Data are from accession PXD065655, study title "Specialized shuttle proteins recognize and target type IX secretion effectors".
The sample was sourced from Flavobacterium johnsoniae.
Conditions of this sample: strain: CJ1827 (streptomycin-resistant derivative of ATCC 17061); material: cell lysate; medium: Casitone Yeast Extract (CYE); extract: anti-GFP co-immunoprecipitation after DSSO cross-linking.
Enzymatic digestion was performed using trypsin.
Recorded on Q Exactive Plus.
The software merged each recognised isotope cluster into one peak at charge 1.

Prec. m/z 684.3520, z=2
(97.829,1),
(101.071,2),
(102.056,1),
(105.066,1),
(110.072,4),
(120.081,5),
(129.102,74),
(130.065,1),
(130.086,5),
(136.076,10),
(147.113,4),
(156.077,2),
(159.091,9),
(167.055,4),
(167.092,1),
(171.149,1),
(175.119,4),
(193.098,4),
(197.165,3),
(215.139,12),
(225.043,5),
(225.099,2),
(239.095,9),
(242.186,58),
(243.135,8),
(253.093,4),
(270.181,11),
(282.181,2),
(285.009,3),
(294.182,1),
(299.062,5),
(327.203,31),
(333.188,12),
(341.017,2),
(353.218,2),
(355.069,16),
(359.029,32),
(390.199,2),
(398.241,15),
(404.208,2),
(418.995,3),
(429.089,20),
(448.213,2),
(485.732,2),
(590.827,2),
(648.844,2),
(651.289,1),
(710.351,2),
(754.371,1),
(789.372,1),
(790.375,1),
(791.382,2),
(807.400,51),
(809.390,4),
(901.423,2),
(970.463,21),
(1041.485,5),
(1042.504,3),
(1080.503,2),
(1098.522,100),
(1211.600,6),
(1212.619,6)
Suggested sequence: (cam)-VIGAYPYVDASR
ID confidence: 85%
Competing matches: something else, 15%
Modifications: carbamidomethylation on the N-terminus | Elemental formula: C62H94N16O19 | Monoisotopic mass: 1366.6881 Da | Error: +1.0 ppm | Share of listed intensity explained: 67% | Cleavages seen: 9 of 11 | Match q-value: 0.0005
Fragment matches:
(97.829,1) (unassigned),
(101.071,2) (unassigned),
(102.056,1) (unassigned),
(105.066,1) (unassigned),
(110.072,4) (unassigned),
(120.081,5) (unassigned),
(129.102,74) (a1),
(130.065,1) (unassigned),
(130.086,5) (unassigned),
(136.076,10) (Imm-Y),
(147.113,4) (unassigned),
(156.077,2) (unassigned),
(159.091,9) (unassigned),
(167.055,4) (unassigned),
(167.092,1) (unassigned),
(171.149,1) (unassigned),
(175.119,4) (y1),
(193.098,4) (unassigned),
(197.165,3) (unassigned),
(215.139,12) (unassigned),
(225.043,5) (unassigned),
(225.099,2) (unassigned),
(239.095,9) (unassigned),
(242.186,58) (a2),
(243.135,8) (unassigned),
(253.093,4) (unassigned),
(270.181,11) (b2),
(282.181,2) (unassigned),
(285.009,3) (unassigned),
(294.182,1) (unassigned),
(299.062,5) (unassigned),
(327.203,31) (b3),
(333.188,12) (y3),
(341.017,2) (unassigned),
(353.218,2) (unassigned),
(355.069,16) (unassigned),
(359.029,32) (unassigned),
(390.199,2) (unassigned),
(398.241,15) (b4),
(404.208,2) (y7++),
(418.995,3) (unassigned),
(429.089,20) (unassigned),
(448.213,2) (y4),
(485.732,2) (y8++),
(590.827,2) (unassigned),
(648.844,2) (unassigned),
(651.289,1) (unassigned),
(710.351,2) (y6),
(754.371,1) (unassigned),
(789.372,1) (unassigned),
(790.375,1) (y7-NH3),
(791.382,2) (unassigned),
(807.400,51) (y7),
(809.390,4) (unassigned),
(901.423,2) (unassigned),
(970.463,21) (y8),
(1041.485,5) (y9),
(1042.504,3) (unassigned),
(1080.503,2) (y10-H2O),
(1098.522,100) (y10),
(1211.600,6) (y11),
(1212.619,6) (unassigned)